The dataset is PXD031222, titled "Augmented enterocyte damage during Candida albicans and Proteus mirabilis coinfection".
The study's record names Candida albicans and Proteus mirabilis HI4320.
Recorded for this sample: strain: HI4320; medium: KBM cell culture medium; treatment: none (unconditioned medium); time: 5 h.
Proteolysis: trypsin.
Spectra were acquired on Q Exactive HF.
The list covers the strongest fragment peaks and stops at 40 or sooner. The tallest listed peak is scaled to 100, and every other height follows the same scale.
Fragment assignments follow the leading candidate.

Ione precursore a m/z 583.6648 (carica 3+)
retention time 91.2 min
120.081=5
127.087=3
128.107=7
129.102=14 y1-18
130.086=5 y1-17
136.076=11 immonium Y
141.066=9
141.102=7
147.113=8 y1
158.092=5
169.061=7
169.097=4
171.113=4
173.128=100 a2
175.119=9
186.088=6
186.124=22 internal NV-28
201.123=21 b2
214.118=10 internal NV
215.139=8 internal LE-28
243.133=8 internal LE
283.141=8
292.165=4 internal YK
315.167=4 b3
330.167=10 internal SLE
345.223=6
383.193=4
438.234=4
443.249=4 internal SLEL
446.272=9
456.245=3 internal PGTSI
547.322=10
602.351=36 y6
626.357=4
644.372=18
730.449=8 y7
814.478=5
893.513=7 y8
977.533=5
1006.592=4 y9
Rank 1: SLNVSLELYKPGTSIK [strong]
Mods: none | Monoisotopic mass: 1747.9720 Da | Intensity explained: 68% | Cleavages seen: 7 of 15 | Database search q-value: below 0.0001